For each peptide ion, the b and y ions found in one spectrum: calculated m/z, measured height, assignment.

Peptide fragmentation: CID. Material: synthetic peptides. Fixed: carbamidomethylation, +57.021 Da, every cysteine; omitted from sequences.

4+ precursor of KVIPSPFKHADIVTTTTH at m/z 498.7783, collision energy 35
156.077 3 y1
219.657 1 b4(2+)
228.171 1 b2
230.114 1 y4(2+)
257.124 2 y2
263.173 4 b5(2+)
280.637 10 y5(2+)
299.857 1 b8(3+)
330.172 6 y6(2+)
341.255 3 b3
358.172 7 y3
369.222 1 b10(3+)
385.234 1 b7(2+)
386.714 2 y7(2+)
407.564 13 b11(3+)
408.551 2 y11(3+)
438.307 1 b4
445.259 30 b12(3+)
449.281 1 b8(2+)
457.574 2 y12(3+)
459.220 21 y4
478.282 93 b13(3+)
489.925 100 y13(3+)
511.964 11 b14(3+)
517.811 1 b9(2+)
518.935 1 y14(3+)
525.340 6 b5
545.647 4 b15(3+)
548.275 1 y10(2+)
551.286 4 y15(3+)
553.329 2 b10(2+)
560.267 83 y5
579.330 1 b16(3+)
610.843 26 b11(2+)
612.323 5 y11(2+)
613.012 2 b17(3+)
622.004 10 y17(3+)
622.392 10 b6
659.336 15 y6
667.385 74 b12(2+)
685.857 1 y12(2+)
716.919 32 b13(2+)
734.383 3 y13(2+)
767.443 2 b14(2+)
769.461 1 b7
772.420 2 y7
777.899 1 y14(2+)
817.967 1 b15(2+)
826.426 2 y15(2+)
868.491 1 b16(2+)
887.447 1 y8
897.556 1 b8
932.502 1 y17(2+)
958.484 1 y9
1095.543 1 y10
1105.652 1 b10

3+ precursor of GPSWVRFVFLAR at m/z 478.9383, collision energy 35
155.081 6 b2
175.119 2 y1
180.124 1 y3(2+)
242.114 10 b3
246.156 8 y2
253.658 6 y4(2+)
303.192 3 y5(2+)
342.185 3 b6(2+)
359.240 14 y3
376.726 4 y6(2+)
415.719 9 b7(2+)
454.777 19 y7(2+)
465.253 78 b8(2+)
504.311 32 y8(2+)
506.309 63 y4
527.261 2 b5
538.787 6 b9(2+)
595.329 4 b10(2+)
597.351 53 y9(2+)
630.848 2 b11(2+)
640.867 100 y10(2+)
683.362 4 b6
689.393 11 y11(2+)
752.445 4 y6
830.431 4 b7
929.499 4 b8
1076.568 1 b9

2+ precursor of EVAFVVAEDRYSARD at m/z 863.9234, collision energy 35
290.146 2 y2
300.155 5 b3
361.183 2 y3
441.707 6 y7(2+)
447.224 11 b4
448.215 7 y4
506.228 1 y8(2+)
541.747 3 y9(2+)
546.292 13 b5
591.281 4 y10(2+)
611.278 13 y5
640.815 6 y11(2+)
645.361 7 b6
683.836 2 b12(2+)
714.349 9 y12(2+)
716.398 5 b7
719.354 1 b13(2+)
767.379 59 y6
797.405 100 b14(2+)
799.402 30 y14(2+)
845.440 19 b8
882.406 8 y7
960.467 9 b9
1011.449 1 y8
1082.486 3 y9
1116.568 9 b10
1181.555 2 y10
1279.632 3 b11
1280.623 2 y11
1366.664 4 b12
1427.691 1 y12
1437.701 4 b13
1498.729 1 y13
1593.802 1 b14

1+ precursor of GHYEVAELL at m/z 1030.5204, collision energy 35
358.151 1 b3
374.229 1 y3
445.266 1 y4
487.194 4 b4
544.334 1 y5
586.262 10 b5
657.299 12 b6
673.377 1 y6
786.342 39 b7
836.440 2 y7
899.426 100 b8
973.499 1 y8

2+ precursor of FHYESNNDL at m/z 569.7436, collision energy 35
247.129 14 y2
285.135 9 b2
289.124 1 b4(2+)
361.172 4 y3
389.661 1 b6(2+)
446.683 10 b7(2+)
448.198 7 b3
475.215 7 y4
496.209 25 y8(2+)
504.196 100 b8(2+)
562.247 8 y5
577.241 15 b4
664.273 9 b5
691.289 2 y6
778.315 15 b6
854.353 3 y7
892.358 21 b7
991.412 5 y8
1007.385 18 b8

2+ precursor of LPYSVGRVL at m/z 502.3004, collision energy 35
211.144 9 b2
231.170 1 y2
272.184 1 y5(2+)
315.700 1 y6(2+)
374.207 7 b3
387.219 6 b7(2+)
387.271 6 y3
397.232 10 y7(2+)
436.753 29 b8(2+)
444.293 28 y4
445.758 100 y8(2+)
461.239 4 b4
543.361 18 y5
560.308 5 b5
617.329 1 b6
630.393 31 y6
773.430 2 b7
793.457 32 y7
872.499 2 b8
890.509 5 y8

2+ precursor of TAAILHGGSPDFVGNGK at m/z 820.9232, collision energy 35
244.129 7 b3
318.177 2 y3
357.213 13 b4
361.203 8 b8(2+)
375.199 16 y4
404.719 1 b9(2+)
417.211 1 y8(2+)
453.246 2 b10(2+)
470.297 8 b5
474.267 10 y5
489.238 9 y10(2+)
517.749 1 y11(2+)
584.293 1 b12(2+)
586.278 31 y12(2+)
607.356 33 b6
621.336 29 y6
633.828 4 b13(2+)
642.820 19 y13(2+)
662.338 1 b14(2+)
664.378 15 b7
699.362 49 y14(2+)
719.360 2 b15(2+)
721.399 8 b8
734.881 16 y15(2+)
736.362 2 y7
747.870 9 b16(2+)
770.399 3 y16(2+)
808.431 20 b9
833.415 24 y8
905.484 2 b10
920.447 9 y9
977.469 26 y10
1020.511 35 b11
1034.490 100 y11
1167.579 13 b12
1171.549 72 y12
1266.648 32 b13
1284.633 23 y13
1323.669 5 b14
1397.717 9 y14
1437.712 5 b15
1468.754 1 y15
1494.734 8 b16

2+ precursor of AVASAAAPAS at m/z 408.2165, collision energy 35
171.113 4 b2
177.087 1 y2
242.150 2 b3
274.140 20 y3
329.182 17 b4
345.177 61 y4
400.219 59 b5
416.214 87 y5
471.256 100 b6
487.251 3 y6
542.293 23 b7
574.283 3 y7
639.346 1 b8
645.320 8 y8
710.383 10 b9
744.389 1 y9

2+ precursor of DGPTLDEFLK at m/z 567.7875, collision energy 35
173.056 1 b2
260.197 2 y2
270.108 1 b3
326.171 1 y5(2+)
371.156 4 b4
407.265 5 y3
433.237 1 y7(2+)
481.763 100 y8(2+)
484.240 13 b5
510.274 8 y9(2+)
536.308 7 y4
599.267 2 b6
651.335 59 y5
728.310 2 b7
764.419 25 y6
865.467 7 y7
875.378 3 b8
962.519 3 y8
988.462 11 b9
1019.541 1 y9